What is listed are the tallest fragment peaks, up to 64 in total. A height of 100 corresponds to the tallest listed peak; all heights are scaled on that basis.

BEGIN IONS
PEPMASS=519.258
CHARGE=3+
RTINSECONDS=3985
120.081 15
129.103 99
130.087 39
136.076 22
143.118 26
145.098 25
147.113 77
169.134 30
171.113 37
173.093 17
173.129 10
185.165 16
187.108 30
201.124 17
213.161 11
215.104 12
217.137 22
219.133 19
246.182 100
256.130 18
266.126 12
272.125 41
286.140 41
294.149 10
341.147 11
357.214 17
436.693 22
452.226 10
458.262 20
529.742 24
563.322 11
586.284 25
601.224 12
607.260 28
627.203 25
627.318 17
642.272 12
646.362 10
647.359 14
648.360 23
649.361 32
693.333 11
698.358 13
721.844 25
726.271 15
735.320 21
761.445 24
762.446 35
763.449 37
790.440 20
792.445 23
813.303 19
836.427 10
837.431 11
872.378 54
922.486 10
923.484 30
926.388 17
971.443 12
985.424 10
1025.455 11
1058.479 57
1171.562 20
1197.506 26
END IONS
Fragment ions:
| m/z | ion |
|---|---|
| 147.113 | y1 +K |
| 246.182 | y2 +V |
| 458.262 | y4 +PD |
| 607.260 | y5 +C[Methylthio] |
| 735.320 | y6 +Q |
| 872.378 | y7 +H |
| 436.693 | y7²⁺ |
| 971.443 | y8 +V |
| 1058.479 | y9 +S |
| 529.742 | y9²⁺ |
| 1171.562 | y10 +I |
| 586.284 | y10²⁺ |
| 693.333 | y12²⁺ +DV |
| 721.844 | y13²⁺ +G |
| 171.113 | b2 +LG |
| 286.140 | b3 +D |
| 129.103 | y1-H2O |
| 130.087 | y1-NH3 |
| 143.118 | a2 |
| 173.129 | int(IS-CO) |
| 185.165 | int(VI-CO) |
| 187.108 | int(SV) |
| 201.124 | int(IS) |
| 213.161 | int(VI) |
| 215.104 | int(DV) |
| 266.126 | int(HQ) |
| 272.125 | int(GDV) |
| 452.226 | int(SVHQ) |
Peptide: LGDVISVHQC[Methylthio]PDVK
Certainty: confident, 99%
PTMs: methylthio (MMTS) blocking on C10
Calculated monoisotopic mass: 1554.7534 Da
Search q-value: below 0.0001
Measured neutral mass: 1554.752 Da
Order not shown by the fragments: P11-D12

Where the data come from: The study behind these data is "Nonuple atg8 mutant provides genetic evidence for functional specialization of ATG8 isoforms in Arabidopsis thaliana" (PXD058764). Species of origin: Arabidopsis thaliana. Sample details: strain: Col-0; material: seedlings, 7-day-old; extract: streptavidin pull-down of biotinylated proteins, on-bead trypsin digest. The protease used was trypsin. Spectra were acquired by HCD fragmentation; the instrument was Orbitrap Exploris 480.